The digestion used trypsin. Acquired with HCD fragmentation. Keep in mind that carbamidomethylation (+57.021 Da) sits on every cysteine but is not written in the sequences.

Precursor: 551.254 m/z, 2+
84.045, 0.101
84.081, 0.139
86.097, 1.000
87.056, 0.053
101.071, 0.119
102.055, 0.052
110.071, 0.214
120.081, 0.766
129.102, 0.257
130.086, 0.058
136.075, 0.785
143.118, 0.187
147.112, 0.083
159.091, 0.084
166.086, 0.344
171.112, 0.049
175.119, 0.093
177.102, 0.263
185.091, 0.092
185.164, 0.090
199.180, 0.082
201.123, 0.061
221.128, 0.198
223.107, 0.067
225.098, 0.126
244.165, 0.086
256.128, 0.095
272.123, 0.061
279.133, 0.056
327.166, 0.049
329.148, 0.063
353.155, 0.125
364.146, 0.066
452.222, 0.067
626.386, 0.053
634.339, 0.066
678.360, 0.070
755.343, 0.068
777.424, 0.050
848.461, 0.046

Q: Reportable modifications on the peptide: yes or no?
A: Modifications to report: none.

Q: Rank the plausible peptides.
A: SHQVSFSYF
How sure: secure

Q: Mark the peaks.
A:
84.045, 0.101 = imm(Q-NH3)
84.081, 0.139 = unknown
86.097, 1.000 = unknown
87.056, 0.053 = unknown
101.071, 0.119 = imm(Q)
102.055, 0.052 = unknown
110.071, 0.214 = imm(H)
120.081, 0.766 = imm(F)
129.102, 0.257 = unknown
130.086, 0.058 = unknown
136.075, 0.785 = imm(Y)
143.118, 0.187 = unknown
147.112, 0.083 = unknown
159.091, 0.084 = unknown
166.086, 0.344 = y1
171.112, 0.049 = unknown
175.119, 0.093 = unknown
177.102, 0.263 = unknown
185.091, 0.092 = unknown
185.164, 0.090 = unknown
199.180, 0.082 = unknown
201.123, 0.061 = unknown
221.128, 0.198 = unknown
223.107, 0.067 = unknown
225.098, 0.126 = b2
244.165, 0.086 = unknown
256.128, 0.095 = unknown
272.123, 0.061 = unknown
279.133, 0.056 = unknown
327.166, 0.049 = unknown
329.148, 0.063 = y2
353.155, 0.125 = b3
364.146, 0.066 = unknown
452.222, 0.067 = b4
626.386, 0.053 = unknown
634.339, 0.066 = unknown
678.360, 0.070 = unknown
755.343, 0.068 = b7-H2O
777.424, 0.050 = unknown
848.461, 0.046 = unknown

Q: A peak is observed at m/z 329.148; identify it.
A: At m/z 329.148: y2, corresponding to the last 2 residues (YF), charge 1+.